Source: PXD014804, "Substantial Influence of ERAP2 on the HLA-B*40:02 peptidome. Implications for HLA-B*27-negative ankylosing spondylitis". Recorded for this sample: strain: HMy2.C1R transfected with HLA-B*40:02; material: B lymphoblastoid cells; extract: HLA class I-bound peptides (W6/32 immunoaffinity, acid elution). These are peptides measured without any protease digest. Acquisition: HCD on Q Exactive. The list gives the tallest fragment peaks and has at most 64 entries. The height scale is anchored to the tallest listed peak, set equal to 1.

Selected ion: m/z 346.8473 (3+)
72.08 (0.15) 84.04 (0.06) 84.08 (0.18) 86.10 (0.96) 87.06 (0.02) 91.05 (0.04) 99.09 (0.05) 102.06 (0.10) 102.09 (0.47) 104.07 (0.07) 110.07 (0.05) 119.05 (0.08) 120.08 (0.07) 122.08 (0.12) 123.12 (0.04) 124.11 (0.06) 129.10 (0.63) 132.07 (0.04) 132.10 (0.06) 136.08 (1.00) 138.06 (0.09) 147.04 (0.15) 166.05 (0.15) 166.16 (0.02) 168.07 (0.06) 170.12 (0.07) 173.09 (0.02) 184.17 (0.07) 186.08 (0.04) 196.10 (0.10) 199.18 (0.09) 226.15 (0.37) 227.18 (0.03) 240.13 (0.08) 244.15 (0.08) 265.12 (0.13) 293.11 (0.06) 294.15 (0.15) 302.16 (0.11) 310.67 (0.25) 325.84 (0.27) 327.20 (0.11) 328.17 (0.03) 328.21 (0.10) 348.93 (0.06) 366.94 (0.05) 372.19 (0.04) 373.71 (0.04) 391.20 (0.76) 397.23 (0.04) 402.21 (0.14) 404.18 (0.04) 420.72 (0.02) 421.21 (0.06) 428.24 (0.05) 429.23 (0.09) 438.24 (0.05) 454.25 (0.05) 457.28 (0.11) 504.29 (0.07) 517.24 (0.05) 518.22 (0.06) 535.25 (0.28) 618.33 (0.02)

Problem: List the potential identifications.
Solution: YEKNLPKM(+15.99)
Confidence: near certain
Alternatives: none found

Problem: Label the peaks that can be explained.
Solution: imm(E-H2O) 84.04, imm(K-NH3) 84.08, imm(L/I) 86.10, imm(N) 87.06, imm(E) 102.06, imm(Y) 136.08, y1 166.05, y3 2+ 196.10, PK internal 226.15, a2 265.12, b2 293.11, y2 294.15, y3-CH4SO 327.20, EKN internal 372.19, y6 2+ 373.71, y3 391.20, b3-NH3 404.18, b3 421.21, b7-H2O 2+ 428.24, y7-H2O 2+ 429.23, y7 2+ 438.24, y4 504.29, b4-H2O 517.24, b4-NH3 518.22, b4 535.25, y5 618.33

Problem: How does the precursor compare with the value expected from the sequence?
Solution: Calculated m/z 346.8478 implies an error of -1.4 ppm.

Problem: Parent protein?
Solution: Arf-GAP with coiled-coil, ANK repeat and PH domain-containing protein 2 (ACAP2, Q15057), residues 615 to 622.

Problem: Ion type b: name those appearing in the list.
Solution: b2, b3 and b4.

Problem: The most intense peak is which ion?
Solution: Assignment for m/z 136.08: imm(Y), i.e. the immonium ion of tyrosine.